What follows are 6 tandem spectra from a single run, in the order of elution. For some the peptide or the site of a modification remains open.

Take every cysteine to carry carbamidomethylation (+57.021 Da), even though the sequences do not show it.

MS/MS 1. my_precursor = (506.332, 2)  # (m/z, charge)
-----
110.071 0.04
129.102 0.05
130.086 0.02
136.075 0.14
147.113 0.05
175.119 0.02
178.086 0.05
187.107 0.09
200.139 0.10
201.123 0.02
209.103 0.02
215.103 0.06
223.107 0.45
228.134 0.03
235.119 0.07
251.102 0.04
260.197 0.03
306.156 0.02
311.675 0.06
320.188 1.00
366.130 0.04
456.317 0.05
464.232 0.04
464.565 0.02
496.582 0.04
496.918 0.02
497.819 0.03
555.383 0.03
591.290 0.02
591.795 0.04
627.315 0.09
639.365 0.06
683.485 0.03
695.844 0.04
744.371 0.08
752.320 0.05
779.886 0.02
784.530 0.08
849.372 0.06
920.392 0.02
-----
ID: NLTKVPVLK
Probability: 0.90
Close rivals: none found
Bond coverage: 6 of 8 | Precursor neutral mass: 1010.649 Da
Fragment ions: 200.139 (a(2)); 784.530 (y(7)); 456.317 (y(4)); 129.102 (y(1)-H2O); 147.113 (y(1)); 228.134 (b(2)); 260.197 (y(2)); 497.819 (parent-NH3^2+); 555.383 (y(5)); 683.485 (y(6)); 130.086 (y(1)-NH3)

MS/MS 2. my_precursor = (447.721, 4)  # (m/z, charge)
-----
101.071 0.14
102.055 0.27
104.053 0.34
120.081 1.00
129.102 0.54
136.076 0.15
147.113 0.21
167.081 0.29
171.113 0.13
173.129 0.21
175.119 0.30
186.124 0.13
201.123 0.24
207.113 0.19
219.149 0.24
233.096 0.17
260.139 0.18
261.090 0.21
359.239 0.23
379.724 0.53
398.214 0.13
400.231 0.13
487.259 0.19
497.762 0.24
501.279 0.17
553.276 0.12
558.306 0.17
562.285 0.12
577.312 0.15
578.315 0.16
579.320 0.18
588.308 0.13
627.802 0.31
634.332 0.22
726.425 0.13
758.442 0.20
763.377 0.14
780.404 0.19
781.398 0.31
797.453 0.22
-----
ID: FVTWMEAQGHNPSKR
Probability: 0.90
Close rivals: none found
Bond coverage: 5 of 14 | Precursor neutral mass: 1786.855 Da
Fragment ions: 120.081 (imm. F); 104.053 (imm. M); 627.802 (y(11)^2+); 175.119 (y(1)); 102.055 (imm. E); 219.149 (a(2)); 497.762 (y(9)^2+); 101.071 (imm. Q); 398.214 (y(7)^2+); 562.285 (y(10)^2+); 553.276 (y(10)-H2O^2+)

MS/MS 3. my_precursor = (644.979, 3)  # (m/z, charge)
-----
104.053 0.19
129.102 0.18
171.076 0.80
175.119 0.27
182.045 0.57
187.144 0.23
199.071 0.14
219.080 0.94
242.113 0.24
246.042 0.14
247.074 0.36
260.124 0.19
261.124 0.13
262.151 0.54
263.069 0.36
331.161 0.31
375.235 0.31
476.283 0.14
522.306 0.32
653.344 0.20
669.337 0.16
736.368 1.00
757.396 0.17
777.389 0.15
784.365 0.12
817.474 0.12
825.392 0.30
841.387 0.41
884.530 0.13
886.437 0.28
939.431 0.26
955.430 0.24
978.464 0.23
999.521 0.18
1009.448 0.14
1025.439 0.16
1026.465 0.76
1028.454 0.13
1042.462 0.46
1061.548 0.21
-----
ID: STAAMPGGNFIESSHLTGR
Probability: 0.90
Close rivals: none found
Bond coverage: 7 of 18 | Precursor neutral mass: 1931.915 Da
Fragment ions: 736.368 (y(14)^2+); 171.076 (b(2)-H2O); 331.161 (b(4)); 886.437 (y(8)); 175.119 (y(1)); 242.113 (b(3)-H2O); 104.053 (imm. M); 260.124 (b(3)); 999.521 (y(9)); 757.396 (y(7))
Looks chimeric with: DMSNGDM[+15.9949]FLSR/2 at m/z 644.77, with 247.074 (b(2)); 262.151 (y(2)); 375.235 (y(3)); 522.306 (y(4)); 669.337 (y(5)); 784.365 (y(6)); 841.387 (y(7)); 955.430 (y(8)); 1042.462 (y(9))

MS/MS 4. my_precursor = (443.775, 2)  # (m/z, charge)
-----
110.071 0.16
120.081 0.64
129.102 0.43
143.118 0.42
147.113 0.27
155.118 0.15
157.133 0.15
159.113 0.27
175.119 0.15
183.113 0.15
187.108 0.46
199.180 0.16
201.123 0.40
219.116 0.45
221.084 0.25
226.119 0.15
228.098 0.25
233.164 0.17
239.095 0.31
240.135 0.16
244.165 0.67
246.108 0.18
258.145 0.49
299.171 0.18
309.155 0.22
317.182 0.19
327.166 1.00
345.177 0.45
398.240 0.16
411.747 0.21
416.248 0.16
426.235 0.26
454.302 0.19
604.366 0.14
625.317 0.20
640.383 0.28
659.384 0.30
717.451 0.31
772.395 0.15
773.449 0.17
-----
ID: LAVM[+15.9949]PLVK
Probability: 0.65
Close rivals: SVIGLTAPK isolated at M+1 [0.15]; something unlisted [0.20]
Precursor neutral mass: 885.535 Da
Fragment ions under the best match: 129.102 (y(1)-H2O); 147.113 (y(1)); 773.449 (y(7)); 157.133 (a(2))

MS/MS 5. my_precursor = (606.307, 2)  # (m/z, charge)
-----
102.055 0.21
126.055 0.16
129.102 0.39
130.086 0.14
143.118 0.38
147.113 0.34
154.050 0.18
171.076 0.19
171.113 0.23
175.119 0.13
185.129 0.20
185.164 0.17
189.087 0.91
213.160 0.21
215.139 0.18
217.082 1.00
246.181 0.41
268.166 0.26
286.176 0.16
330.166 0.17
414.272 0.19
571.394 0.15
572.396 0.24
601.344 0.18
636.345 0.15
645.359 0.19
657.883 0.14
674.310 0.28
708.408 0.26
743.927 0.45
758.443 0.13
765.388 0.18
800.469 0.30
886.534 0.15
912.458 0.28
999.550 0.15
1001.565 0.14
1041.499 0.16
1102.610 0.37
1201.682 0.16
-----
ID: GLEFENVTFR
Probability: 0.90
Close rivals: none found
Bond coverage: 5 of 9 | Precursor neutral mass: 1210.599 Da
Fragment ions: 143.118 (a(2)); 912.458 (y(7)); 171.113 (b(2)); 102.055 (imm. E); 765.388 (y(6)); 1041.499 (y(8)); 636.345 (y(5)); 175.119 (y(1))
Looks chimeric with: SEIATLVTDKIVNADVK/3 at m/z 606.01, with 147.113 (y(1)); 217.082 (b(2)); 246.181 (y(2)); 330.166 (b(3)); 645.359 (y(6)); 758.443 (y(7)); 886.534 (y(8)); 1001.565 (y(9)); 1102.610 (y(10)); 1201.682 (y(11))

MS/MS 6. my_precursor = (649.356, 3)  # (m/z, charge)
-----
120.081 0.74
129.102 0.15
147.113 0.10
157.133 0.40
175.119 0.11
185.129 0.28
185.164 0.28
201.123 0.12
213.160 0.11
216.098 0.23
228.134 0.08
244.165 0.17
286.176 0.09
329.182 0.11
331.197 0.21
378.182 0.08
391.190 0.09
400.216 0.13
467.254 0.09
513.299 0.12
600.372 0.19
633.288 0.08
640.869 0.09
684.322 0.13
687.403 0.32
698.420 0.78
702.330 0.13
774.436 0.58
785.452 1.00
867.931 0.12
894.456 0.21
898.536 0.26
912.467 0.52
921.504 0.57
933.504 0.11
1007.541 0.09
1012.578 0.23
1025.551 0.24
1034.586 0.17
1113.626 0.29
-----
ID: EVDKETPIIFSSGLVSPK
Probability: 0.99
Close rivals: none found
Bond coverage: 9 of 17 | Precursor neutral mass: 1945.046 Da
Fragment ions: 120.081 (imm. F); 774.436 (y(8)); 921.504 (y(9)); 912.467 (b(8)); 687.403 (y(7)); 185.164 (internal-LV-CO); 1025.551 (b(9)); 331.197 (y(3)); 894.456 (b(8)-H2O); 600.372 (y(6)); 244.165 (y(2)); 1034.586 (y(10)); 129.102 (y(1)-H2O); 702.330 (b(6)); 684.322 (b(6)-H2O); 201.123 (a(2)); 213.160 (internal-LV); 147.113 (y(1)); 1007.541 (b(9)-H2O); 391.190 (b(7)-H2O^2+)
Looks chimeric with: AITNLSPAELIR/2 at m/z 649.38, with 175.119 (y(1)); 185.129 (b(2)); 286.176 (b(3)); 400.216 (b(4)); 513.299 (b(5)); 698.420 (y(6)); 785.452 (y(7)); 898.536 (y(8)); 1012.578 (y(9)); 1113.626 (y(10))

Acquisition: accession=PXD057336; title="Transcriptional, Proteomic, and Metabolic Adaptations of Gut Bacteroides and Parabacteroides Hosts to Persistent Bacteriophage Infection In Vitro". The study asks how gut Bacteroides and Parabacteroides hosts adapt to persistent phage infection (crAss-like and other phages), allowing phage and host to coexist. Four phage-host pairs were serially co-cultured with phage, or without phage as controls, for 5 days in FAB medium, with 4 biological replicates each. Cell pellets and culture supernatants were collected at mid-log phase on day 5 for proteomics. The digest was prepared with trypsin. Mass spectrometer: Orbitrap Exploris 480. Fragmentation method: HCD.